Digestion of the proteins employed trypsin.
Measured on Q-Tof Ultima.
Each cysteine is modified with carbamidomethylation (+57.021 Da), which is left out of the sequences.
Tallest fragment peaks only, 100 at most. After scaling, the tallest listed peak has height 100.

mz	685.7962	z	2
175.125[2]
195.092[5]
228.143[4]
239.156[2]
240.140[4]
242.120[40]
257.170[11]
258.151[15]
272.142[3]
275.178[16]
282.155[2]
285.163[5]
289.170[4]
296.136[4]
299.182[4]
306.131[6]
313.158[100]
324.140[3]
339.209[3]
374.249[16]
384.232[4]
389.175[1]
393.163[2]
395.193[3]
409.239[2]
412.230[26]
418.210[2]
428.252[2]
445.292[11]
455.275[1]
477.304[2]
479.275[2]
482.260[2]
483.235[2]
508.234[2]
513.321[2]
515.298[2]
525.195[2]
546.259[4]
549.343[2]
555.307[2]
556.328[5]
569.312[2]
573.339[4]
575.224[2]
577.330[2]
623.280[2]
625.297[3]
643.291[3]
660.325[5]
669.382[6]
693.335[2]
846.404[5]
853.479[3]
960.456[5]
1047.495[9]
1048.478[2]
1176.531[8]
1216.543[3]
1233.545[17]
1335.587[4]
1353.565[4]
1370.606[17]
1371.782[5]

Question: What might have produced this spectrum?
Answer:
* HGESNWNQENR | 99%

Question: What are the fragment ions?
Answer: y1 at 175.125; y2 at 289.170; y3 at 418.210; y4 at 546.259; y5 at 660.325; y6 at 846.404; y7 at 960.456; y8 at 1047.495; y9 at 1176.531; y10 at 1233.545; b2 at 195.092; b3 at 324.140; y2-NH3 at 272.142; y5-NH3 at 643.291; y10-NH3 at 1216.543; b3-H2O at 306.131; b4-H2O at 393.163; a3 at 296.136; prec at 1370.606